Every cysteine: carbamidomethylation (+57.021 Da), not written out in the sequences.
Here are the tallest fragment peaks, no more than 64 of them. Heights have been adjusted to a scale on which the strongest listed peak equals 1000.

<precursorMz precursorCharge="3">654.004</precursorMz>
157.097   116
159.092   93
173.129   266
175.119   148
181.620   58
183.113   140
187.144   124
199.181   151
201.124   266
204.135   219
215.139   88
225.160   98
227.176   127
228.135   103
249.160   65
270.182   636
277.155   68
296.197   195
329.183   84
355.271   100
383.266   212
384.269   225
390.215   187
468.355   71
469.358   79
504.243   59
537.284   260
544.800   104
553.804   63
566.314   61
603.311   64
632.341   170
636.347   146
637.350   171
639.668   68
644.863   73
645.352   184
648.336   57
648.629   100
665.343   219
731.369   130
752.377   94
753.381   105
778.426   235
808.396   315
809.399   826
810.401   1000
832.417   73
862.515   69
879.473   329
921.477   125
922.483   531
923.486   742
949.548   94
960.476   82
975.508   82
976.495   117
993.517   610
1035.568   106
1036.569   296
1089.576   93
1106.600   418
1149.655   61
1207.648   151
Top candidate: YLLGAQPAWGATGAVDVDR - high, 90%
Molecular formula: C88H134N24O27
Monoisotopic mass: 1958.9850 Da
Intensity explained: 6%
Fragment matches:
157.097   116 = unassigned
159.092   93 = immonium W
173.129   266 = unassigned
175.119   148 = y1
181.620   58 = unassigned
183.113   140 = unassigned
187.144   124 = unassigned
199.181   151 = unassigned
201.124   266 = unassigned
204.135   219 = unassigned
215.139   88 = unassigned
225.160   98 = unassigned
227.176   127 = unassigned
228.135   103 = unassigned
249.160   65 = a2
270.182   636 = unassigned
277.155   68 = b2
296.197   195 = unassigned
329.183   84 = unassigned
355.271   100 = unassigned
383.266   212 = unassigned
384.269   225 = unassigned
390.215   187 = unassigned
468.355   71 = unassigned
469.358   79 = unassigned
504.243   59 = y4
537.284   260 = unassigned
544.800   104 = unassigned
553.804   63 = unassigned
566.314   61 = unassigned
603.311   64 = y5
632.341   170 = unassigned
636.347   146 = unassigned
637.350   171 = unassigned
639.668   68 = unassigned
644.863   73 = unassigned
645.352   184 = unassigned
648.336   57 = unassigned
648.629   100 = unassigned
665.343   219 = unassigned
731.369   130 = y7
752.377   94 = unassigned
753.381   105 = unassigned
778.426   235 = unassigned
808.396   315 = unassigned
809.399   826 = unassigned
810.401   1000 = unassigned
832.417   73 = y8
862.515   69 = unassigned
879.473   329 = unassigned
921.477   125 = unassigned
922.483   531 = unassigned
923.486   742 = unassigned
949.548   94 = unassigned
960.476   82 = y10
975.508   82 = unassigned
976.495   117 = unassigned
993.517   610 = unassigned
1035.568   106 = unassigned
1036.569   296 = unassigned
1089.576   93 = unassigned
1106.600   418 = unassigned
1149.655   61 = unassigned
1207.648   151 = unassigned
Likely co-fragmented peptide: VTLNTLQFWGK (2+, m/z 653.86): b2 201.124, y2 204.135, y3 390.215, y4 537.284, y5 665.343, y6 778.426, y7 879.473, y8 993.517, y9 1106.600, y10 1207.648

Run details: The sample comes from Cricetulus griseus. Experimental condition: strain: CHO-K1GS (non-antibody producing); material: cell pellet; medium: CD FortiCHO with 4 mM L-glutamine; treatment: cycloheximide before harvest; dose: 100 µg/ml for 5 min; time: 96 h (exponential phase). Protease for the digest: trypsin. The spectra come from Orbitrap Eclipse, and fragmentation was by HCD.